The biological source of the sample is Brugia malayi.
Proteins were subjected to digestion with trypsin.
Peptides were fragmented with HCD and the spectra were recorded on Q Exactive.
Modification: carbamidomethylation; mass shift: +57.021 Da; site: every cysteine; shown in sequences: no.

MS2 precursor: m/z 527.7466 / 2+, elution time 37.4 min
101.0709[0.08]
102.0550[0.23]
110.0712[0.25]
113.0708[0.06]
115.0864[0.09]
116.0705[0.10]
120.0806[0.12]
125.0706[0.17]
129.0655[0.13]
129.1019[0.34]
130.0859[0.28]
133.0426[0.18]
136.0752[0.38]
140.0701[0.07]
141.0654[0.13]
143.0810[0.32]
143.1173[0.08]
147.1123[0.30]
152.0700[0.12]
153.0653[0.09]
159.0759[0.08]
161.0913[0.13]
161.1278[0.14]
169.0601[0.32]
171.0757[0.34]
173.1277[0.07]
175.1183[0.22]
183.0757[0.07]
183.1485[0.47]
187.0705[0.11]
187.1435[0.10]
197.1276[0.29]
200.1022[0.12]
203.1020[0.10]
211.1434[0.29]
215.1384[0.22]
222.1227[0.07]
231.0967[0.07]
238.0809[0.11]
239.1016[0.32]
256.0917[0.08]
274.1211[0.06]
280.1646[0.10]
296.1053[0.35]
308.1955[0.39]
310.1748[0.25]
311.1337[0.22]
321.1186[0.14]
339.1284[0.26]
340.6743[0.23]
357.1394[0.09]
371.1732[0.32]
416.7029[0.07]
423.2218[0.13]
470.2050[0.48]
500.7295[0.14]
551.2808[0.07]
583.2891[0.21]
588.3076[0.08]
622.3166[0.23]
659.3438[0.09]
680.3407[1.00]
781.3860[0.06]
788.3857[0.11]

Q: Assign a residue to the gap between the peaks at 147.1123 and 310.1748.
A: Taking the difference yields 163.0625, in agreement with tyrosine (Y), residue mass 163.0633.

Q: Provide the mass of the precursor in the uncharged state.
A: Applying (m/z − 1.00728) × 2 yields 1053.479 Da.

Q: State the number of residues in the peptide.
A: It contains 9 residues.

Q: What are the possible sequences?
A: EGSTPLCYK - very high, 99%

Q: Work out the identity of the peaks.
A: a1 102.0550 | y1-H2O 129.1019 | y1-NH3 130.0859 | imm. C(cam) 133.0426 | imm. Y 136.0752 | y1 147.1123 | a2 159.0759 | b2-H2O 169.0601 | b2 187.0705 | b3-H2O 256.0917 | y2 310.1748 | y5++ 340.6743 | b4-H2O 357.1394 | internal PLC 371.1732 | y3 470.2050 | y4 583.2891 | y5 680.3407 | y6 781.3860

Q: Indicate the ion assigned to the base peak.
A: The peak at m/z 680.3407 is y5: the last 5 residues (PLCYK), charge 1+.

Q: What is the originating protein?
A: Bm4821, isoform a (Bm4821, A0A0H5SNP7), residues 485 to 493.